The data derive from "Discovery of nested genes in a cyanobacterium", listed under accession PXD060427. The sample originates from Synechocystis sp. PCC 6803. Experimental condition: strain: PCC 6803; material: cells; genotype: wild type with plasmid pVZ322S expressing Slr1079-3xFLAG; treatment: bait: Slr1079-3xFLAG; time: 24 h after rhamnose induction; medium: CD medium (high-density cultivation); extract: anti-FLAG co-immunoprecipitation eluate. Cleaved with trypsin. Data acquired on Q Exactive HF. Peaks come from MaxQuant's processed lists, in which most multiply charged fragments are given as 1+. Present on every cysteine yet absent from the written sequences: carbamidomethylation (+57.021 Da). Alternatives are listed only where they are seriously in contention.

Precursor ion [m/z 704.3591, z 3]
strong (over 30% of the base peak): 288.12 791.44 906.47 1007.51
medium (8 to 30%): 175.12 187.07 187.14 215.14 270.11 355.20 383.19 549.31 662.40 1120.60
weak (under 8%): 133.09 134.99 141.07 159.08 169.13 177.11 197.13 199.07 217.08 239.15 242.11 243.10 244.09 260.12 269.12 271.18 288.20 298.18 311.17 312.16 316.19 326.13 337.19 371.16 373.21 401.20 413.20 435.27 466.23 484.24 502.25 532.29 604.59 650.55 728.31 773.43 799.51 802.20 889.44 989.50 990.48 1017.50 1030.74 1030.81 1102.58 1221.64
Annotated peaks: 175.12 is y1 +R | 311.17 is y5(2+) | 906.47 is b7 | 1007.51 is b8 +T | 889.44 is b7-NH3 | 989.50 is b8-H2O | 990.48 is b8-NH3 | 484.24 is int PGITD
Rank 1: SMLWPYKTPGITDGLFER (possible, 60%) or other (possible, 40%)
Observed mass: 2110.055 Da